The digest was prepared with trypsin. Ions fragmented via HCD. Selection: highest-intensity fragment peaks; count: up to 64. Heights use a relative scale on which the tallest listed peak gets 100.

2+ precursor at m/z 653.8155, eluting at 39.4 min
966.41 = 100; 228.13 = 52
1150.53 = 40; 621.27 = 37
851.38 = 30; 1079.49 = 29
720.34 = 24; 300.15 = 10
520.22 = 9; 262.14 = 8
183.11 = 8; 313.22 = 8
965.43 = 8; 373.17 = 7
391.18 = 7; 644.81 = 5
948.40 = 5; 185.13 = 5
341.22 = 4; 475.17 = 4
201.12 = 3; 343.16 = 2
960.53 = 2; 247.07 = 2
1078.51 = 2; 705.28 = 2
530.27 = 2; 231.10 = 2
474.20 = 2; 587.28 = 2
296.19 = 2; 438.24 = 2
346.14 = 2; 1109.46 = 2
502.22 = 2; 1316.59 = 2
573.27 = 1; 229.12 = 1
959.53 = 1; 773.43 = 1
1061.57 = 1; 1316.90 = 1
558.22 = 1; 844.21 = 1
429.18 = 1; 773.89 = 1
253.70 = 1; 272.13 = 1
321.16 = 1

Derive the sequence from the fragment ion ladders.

With m/z 653.8155 and charge 2+, the precursor has a neutral mass of 1305.616 Da.

y fragments, read from the C-terminus, starting with one water and one proton (19.018):
y2 262.14: +243.12 = a gap (could be D + K, or R + S, in either order)
y3 391.18: +129.04 = E
y4 520.22: +129.04 = E
y5 621.27: +101.05 = T
y6 720.34: +99.07 = V
y7 851.38: +131.04 = M
y8 966.41: +115.03 = a gap consistent with D
y9 1079.49: +113.08 = L/I
y10 1150.53: +71.04 = A
From: last y ion; to: whole peptide (MH+); difference: 156.09 = a gap (could be R, or G + V, in either order)

Beginning at a proton (1.007), read the b ions from the N-terminus:
b? 228.13: +227.12 = a gap (could be A + R, or L/I + N, or Q + V, in either order)
b? 341.22: +113.09 = L/I
b? 587.28: +246.06 = a gap (could be D + M, in either order)

What the steps support is (156.09 Da)AL(115.03 Da)MVTEE(243.12 Da); they leave the rest open. Each L may be isoleucine.

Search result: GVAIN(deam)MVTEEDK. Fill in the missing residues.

156.09 = GV (calculated 156.090)
115.03 = N(deam) (calculated 115.027)
243.12 = DK (calculated 243.122)
Total: 1305.612 Da calculated, 1305.616 Da from the precursor.

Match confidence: confident
Fragment assignments:
966.41	y8
228.13	b3
1150.53	y10
621.27	y5
851.38	y7
1079.49	y9
720.34	y6
300.15	AIN(deam) internal
520.22	y4
262.14	y2
183.11	VT-H2O internal
313.22	a4
373.17	y3-H2O
391.18	y3
644.81	prec-H2O++
948.40	y8-H2O
185.13	AI internal
341.22	b4
475.17	TEED internal
201.12	VT internal
247.07	N(deam)M internal
231.10	TE internal
587.28	b6
438.24	b5-H2O
346.14	N(deam)MV internal
502.22	y4-H2O
229.12	IN(deam) internal